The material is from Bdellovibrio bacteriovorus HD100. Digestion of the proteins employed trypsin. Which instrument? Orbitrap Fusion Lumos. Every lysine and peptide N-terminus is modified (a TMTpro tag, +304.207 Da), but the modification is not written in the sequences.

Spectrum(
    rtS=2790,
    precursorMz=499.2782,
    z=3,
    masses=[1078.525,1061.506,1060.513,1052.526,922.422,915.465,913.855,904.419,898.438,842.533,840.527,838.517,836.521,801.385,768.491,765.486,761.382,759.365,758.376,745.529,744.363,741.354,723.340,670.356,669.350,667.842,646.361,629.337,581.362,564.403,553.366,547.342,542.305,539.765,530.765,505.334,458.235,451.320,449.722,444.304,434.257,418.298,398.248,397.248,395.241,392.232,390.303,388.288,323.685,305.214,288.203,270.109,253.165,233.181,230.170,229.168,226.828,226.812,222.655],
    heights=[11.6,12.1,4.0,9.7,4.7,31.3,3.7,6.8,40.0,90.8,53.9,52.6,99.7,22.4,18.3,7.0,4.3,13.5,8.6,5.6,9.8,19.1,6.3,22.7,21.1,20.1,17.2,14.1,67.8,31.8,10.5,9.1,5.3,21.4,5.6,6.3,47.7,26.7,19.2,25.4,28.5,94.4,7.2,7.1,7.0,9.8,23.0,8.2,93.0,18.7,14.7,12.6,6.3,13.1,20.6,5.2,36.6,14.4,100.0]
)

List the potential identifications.
#1 LYPGDSDIRR	0.98

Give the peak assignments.
444.304 [y3] | 222.655 [y3++] | 646.361 [y5] | 323.685 [y5++] | 761.382 [y6] | 915.465 [y8] | 458.235 [y8++] | 1078.525 [y9] | 539.765 [y9++] | 418.298 [b1] | 581.362 [b2] | 1052.526 [b7] | 542.305 [y4-NH3] | 629.337 [y5-NH3] | 744.363 [y6-NH3] | 801.385 [y7-NH3] | 898.438 [y8-NH3] | 449.722 [y8-NH3++] | 1060.513 [y9-H2O] | 1061.506 [y9-NH3] | 530.765 [y9-H2O++] | 390.303 [a1] | 553.366 [a2] | 270.109 [internal PGD] | 305.214 [tag ion]

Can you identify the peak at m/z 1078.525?
m/z 1078.525 is assigned as y9, that is, the last 9 residues (YPGDSDIRR), charge 1+.